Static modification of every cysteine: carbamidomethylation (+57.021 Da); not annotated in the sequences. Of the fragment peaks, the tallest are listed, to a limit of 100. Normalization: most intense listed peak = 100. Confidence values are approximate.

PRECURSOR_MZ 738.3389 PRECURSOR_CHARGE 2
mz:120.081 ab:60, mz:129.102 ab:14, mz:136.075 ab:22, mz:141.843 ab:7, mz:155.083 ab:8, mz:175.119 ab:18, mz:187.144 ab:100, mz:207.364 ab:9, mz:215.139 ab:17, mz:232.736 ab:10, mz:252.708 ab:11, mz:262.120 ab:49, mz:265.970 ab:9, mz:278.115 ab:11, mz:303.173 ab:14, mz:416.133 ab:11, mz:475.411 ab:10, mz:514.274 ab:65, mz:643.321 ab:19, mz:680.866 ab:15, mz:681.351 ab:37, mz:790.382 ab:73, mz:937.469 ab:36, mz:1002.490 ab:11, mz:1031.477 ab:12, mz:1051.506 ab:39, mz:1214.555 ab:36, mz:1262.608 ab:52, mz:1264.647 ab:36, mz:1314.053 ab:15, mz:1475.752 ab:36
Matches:
1) FNYNFFEPNQR: 0.99
PTMs: none; Calculated mass: 1474.6630 Da; Error: +0.2 ppm; Matched intensity: 51%; Bond coverage: 8 of 10; Protein match: Meiosis-specific coiled-coil domain-containing protein MEIOC-like isoform X1 (LOC113499161, A0A7E5W4Z3); Species: Trichoplusia ni; Measured neutral mass: 1474.663 Da
Peak assignments: 790.38 = y6+; 514.27 = y4+; 120.08 = imm. F; 262.12 = b2+; 1051.51 = y8+; 1214.56 = y9+; 937.47 = y7+; 136.08 = imm. Y; 643.32 = y5+; 175.12 = y1+; 303.17 = y2+; 278.12 = internal-NY

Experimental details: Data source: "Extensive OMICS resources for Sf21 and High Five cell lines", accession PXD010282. The study's record names Spodoptera frugiperda and Trichoplusia ni. Recorded for this sample: strain: High Five; material: cells; extract: tryptic peptides, high pH reversed-phase prefractionated; method: MaxQuant Andromeda peak list, HCD FTMS. The protease here was trypsin. Fragment peaks have been charge-reduced to 1+ wherever their charge could be determined.